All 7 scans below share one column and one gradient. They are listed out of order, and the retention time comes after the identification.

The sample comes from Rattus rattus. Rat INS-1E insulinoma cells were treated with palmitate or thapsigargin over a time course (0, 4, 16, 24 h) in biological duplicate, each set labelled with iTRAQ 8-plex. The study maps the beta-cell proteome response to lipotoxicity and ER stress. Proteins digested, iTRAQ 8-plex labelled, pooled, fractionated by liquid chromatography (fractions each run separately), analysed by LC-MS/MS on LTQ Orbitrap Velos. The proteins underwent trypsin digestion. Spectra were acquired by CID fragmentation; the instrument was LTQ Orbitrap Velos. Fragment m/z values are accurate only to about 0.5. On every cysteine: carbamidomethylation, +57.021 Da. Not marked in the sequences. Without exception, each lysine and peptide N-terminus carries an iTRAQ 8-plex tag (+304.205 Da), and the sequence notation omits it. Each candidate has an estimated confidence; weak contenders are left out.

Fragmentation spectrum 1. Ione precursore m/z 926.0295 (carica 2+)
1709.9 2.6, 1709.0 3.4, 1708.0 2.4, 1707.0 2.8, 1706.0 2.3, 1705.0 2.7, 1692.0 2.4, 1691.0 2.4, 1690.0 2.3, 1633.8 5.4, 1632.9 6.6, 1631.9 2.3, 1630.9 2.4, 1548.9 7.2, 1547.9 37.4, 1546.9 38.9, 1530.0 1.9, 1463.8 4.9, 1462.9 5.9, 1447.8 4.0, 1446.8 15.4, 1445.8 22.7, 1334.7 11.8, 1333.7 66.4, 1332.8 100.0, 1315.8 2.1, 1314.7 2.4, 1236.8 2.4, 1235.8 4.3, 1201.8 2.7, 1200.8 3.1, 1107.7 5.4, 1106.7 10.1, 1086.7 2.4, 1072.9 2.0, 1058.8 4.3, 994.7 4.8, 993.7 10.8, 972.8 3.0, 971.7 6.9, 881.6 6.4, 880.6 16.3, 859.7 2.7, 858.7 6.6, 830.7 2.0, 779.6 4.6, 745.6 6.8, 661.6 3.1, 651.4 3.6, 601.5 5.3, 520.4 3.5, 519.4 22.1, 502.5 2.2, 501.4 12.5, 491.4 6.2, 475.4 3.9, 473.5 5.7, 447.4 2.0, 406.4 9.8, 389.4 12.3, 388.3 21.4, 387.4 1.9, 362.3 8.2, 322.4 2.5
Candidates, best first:
1. TLPELITQFDLTR, probability 0.99
Ion assignments:
ion	m/z
y3	389.4
y5	651.4
y6	779.6
y7	880.6
y8	993.7
y9	1106.7
y10	1235.8
y11	1332.8
b1	406.4
b2	519.4
b4	745.6
b5	858.7
b6	971.7
b7	1072.9
b8	1200.8
b10	1462.9
y11-H2O	1314.7
b2-H2O	501.4
a2	491.4
a5	830.7
y12 or b10-NH3	1445.8
b2-H2O 13C	502.5
b2 13C	520.4
b5 13C	859.7
y7 13C	881.6
b6 13C	972.8
y8 13C	994.7
y9 13C	1107.7
b8 13C	1201.8
y10 13C	1236.8
y11 13C	1333.7
b10 13C	1463.8
tR = 84.0 min

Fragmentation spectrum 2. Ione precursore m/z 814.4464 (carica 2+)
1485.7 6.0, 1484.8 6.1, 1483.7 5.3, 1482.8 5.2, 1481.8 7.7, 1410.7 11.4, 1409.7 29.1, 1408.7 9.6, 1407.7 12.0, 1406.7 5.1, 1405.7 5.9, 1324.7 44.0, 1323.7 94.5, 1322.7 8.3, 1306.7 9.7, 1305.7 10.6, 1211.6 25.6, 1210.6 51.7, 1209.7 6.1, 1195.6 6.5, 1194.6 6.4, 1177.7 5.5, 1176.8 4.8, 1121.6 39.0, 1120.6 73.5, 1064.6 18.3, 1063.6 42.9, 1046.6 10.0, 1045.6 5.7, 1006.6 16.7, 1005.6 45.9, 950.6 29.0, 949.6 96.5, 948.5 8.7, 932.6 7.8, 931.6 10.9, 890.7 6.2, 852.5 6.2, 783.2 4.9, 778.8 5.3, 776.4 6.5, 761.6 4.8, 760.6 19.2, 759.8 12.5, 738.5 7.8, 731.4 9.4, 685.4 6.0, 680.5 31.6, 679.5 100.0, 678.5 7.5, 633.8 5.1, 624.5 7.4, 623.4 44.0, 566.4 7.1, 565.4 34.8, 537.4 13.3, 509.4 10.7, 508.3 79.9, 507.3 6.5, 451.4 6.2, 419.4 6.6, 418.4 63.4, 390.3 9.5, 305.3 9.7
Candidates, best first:
1. LFNPNDDGK, probability 0.99
Ion assignments:
ion	m/z
y1	451.4
y2	508.3
y3	623.4
y4	738.5
y5	852.5
y6	949.6
y7	1063.6
y8	1210.6
b1	418.4
b2	565.4
b3	679.5
b4	776.4
b5	890.7
b6	1005.6
b7	1120.6
b8	1177.7
y6-H2O	931.6
y7-H2O	1045.6
y7-NH3	1046.6
a1	390.3
a2	537.4
b1 13C	419.4
y2 13C	509.4
b2 13C	566.4
y3 13C	624.5
b3 13C	680.5
y6 13C	950.6
b6 13C	1006.6
y7 13C	1064.6
b7 13C	1121.6
y8 13C	1211.6
tR = 50.9 min

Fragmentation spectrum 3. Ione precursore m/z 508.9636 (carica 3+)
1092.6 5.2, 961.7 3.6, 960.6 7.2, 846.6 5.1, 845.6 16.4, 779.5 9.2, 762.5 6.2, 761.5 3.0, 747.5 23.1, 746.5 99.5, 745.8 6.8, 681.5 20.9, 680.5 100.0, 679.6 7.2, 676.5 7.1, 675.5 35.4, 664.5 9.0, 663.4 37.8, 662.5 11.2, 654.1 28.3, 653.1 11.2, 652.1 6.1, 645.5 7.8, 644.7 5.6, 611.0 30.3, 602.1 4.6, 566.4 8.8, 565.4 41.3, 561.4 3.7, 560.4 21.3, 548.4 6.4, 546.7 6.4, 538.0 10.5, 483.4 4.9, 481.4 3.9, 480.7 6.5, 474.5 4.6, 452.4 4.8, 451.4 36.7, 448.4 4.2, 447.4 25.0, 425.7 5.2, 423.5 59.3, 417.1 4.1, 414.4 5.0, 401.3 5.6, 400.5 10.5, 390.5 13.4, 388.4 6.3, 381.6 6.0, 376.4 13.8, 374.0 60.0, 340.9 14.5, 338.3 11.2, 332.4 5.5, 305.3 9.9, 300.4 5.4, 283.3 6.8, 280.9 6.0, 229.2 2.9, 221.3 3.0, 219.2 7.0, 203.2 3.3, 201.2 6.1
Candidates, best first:
1. AAIDAVDNK, probability 0.99
Ion assignments:
ion	m/z
y1	451.4
y2	565.4
y2++	283.3
y3	680.5
y3++	340.9
y4	779.5
y4++	390.5
y5++	425.7
y6++	483.4
b1	376.4
b2	447.4
b3	560.4
b4	675.5
b4++	338.3
b5	746.5
b5++	374.0
b6	845.6
b6++	423.5
b7	960.6
b8++	538.0
y2-NH3	548.4
y3-H2O	662.5
y3-NH3	663.4
y4-H2O	761.5
y4-NH3	762.5
b6-H2O++	414.4
b2 13C	448.4
y1 13C	452.4
b3 13C	561.4
y2 13C	566.4
y3-NH3 13C	664.5
b4 13C	676.5
y3 13C	681.5
b5 13C	747.5
b6 13C	846.6
b7 13C	961.7
tR = 42.4 min

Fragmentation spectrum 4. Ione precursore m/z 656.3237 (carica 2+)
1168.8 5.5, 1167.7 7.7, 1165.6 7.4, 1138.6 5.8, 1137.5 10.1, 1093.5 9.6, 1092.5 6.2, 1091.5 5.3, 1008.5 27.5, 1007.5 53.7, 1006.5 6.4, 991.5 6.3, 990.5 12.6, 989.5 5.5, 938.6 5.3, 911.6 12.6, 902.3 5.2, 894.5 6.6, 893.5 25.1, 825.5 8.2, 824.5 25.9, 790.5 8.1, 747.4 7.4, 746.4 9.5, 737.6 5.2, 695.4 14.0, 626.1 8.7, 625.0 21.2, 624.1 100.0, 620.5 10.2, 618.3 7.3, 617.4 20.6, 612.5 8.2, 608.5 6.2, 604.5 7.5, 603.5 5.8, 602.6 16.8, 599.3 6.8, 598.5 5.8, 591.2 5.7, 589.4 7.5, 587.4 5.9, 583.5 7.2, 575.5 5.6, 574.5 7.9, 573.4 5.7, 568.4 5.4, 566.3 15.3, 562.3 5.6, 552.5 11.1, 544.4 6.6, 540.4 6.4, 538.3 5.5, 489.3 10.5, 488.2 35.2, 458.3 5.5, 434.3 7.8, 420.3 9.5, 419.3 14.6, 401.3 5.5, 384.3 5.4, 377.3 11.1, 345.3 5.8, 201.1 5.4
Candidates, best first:
1. NFEESPER, probability 0.99
Ion assignments:
ion	m/z
y3	401.3
y4	488.2
y5	617.4
y6	746.4
y7	893.5
b1	419.3
b2	566.3
b3	695.4
b4	824.5
b5	911.6
b7	1137.5
y3-NH3	384.3
y5-H2O	599.3
b6-H2O	990.5
y4 13C	489.3
y5 13C	618.3
b4 13C	825.5
b7 13C	1138.6
tR = 16.4 min

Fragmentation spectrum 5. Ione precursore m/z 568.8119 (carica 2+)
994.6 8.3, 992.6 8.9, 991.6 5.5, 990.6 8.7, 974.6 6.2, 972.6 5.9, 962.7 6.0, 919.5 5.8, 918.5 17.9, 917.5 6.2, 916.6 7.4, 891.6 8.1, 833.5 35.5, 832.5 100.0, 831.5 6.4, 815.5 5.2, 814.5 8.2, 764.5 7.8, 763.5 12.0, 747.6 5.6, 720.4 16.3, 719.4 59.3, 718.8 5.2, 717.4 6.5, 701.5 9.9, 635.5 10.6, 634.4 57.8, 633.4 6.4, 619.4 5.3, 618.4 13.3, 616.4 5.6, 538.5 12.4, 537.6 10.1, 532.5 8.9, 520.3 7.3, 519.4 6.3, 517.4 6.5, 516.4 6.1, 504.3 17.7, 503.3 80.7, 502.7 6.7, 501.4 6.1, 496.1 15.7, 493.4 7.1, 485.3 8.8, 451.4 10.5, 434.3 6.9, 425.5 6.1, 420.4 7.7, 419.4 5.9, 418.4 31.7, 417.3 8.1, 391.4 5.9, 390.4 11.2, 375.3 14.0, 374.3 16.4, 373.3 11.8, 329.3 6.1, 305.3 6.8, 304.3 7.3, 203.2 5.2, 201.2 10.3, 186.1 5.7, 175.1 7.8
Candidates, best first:
1. LTDEQAR, probability 0.99
Ion assignments:
ion	m/z
y1	175.1
y3	374.3
y4	503.3
y5	618.4
y6	719.4
b1	418.4
b2	519.4
b3	634.4
b4	763.5
b5	891.6
b6	962.7
y4-H2O	485.3
b2-H2O	501.4
b3-H2O	616.4
a1	390.4
b1 13C	419.4
y4 13C	504.3
y5 13C	619.4
b3 13C	635.5
y6 13C	720.4
tR = 13.1 min

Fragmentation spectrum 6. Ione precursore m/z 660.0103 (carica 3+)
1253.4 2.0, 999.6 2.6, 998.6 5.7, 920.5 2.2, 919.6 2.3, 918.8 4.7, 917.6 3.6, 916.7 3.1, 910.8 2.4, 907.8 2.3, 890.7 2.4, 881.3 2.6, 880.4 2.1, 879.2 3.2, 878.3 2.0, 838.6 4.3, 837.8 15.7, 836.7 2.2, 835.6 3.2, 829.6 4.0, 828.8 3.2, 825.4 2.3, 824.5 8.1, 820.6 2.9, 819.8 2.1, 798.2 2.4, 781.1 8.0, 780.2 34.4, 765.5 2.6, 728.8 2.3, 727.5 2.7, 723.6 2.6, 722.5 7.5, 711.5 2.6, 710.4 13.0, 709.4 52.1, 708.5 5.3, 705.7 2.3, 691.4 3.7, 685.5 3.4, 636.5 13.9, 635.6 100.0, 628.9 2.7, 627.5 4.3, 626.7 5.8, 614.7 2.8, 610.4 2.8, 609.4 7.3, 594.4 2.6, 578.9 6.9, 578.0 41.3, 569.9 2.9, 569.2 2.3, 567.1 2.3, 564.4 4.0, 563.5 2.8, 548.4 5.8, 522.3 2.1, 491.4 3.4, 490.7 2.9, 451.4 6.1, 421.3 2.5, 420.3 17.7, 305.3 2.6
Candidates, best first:
1. DSSDDRYLLSLSFR, probability 0.99
Ion assignments:
ion	m/z
y4	522.3
y5	609.4
y6	722.5
y7	835.6
y8	998.6
y9++	578.0
y10++	635.6
y13++	780.2
b1	420.3
b3	594.4
b4	709.4
b5	824.5
b8++	628.9
b9++	685.5
b4-H2O	691.4
b1 13C	421.3
y5 13C	610.4
b4 13C	710.4
y6 13C	723.6
b5 13C	825.4
y7 13C	836.7
y8 13C	999.6
tR = 68.5 min

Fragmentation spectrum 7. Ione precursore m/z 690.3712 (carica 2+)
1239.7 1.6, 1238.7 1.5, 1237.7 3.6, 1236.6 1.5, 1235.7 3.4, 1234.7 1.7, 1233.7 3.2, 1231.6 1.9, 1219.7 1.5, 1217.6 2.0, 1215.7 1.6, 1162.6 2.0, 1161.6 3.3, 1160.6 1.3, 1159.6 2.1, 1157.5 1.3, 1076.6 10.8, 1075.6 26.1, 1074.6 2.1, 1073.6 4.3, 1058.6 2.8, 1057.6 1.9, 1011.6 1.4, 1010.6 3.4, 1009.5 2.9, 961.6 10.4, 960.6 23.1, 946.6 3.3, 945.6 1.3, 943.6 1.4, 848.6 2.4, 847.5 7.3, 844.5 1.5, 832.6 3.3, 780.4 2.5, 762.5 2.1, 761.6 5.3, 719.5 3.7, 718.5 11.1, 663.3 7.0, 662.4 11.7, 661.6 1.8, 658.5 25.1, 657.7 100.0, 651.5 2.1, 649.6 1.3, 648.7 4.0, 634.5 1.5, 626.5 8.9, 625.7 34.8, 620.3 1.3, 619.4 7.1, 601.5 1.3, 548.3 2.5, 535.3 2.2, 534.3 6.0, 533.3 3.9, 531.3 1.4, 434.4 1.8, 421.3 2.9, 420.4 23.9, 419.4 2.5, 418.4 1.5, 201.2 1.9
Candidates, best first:
1. DLEVANSTAR, probability 0.99
Ion assignments:
ion	m/z
y4	434.4
y5	548.3
y6	619.4
y7	718.5
y8	847.5
y9	960.6
b1	420.4
b2	533.3
b3	662.4
b4	761.6
b5	832.6
b6	946.6
b1 13C	421.3
y6 13C	620.3
y7 13C	719.5
b4 13C	762.5
y8 13C	848.6
y9 13C	961.6
tR = 25.2 min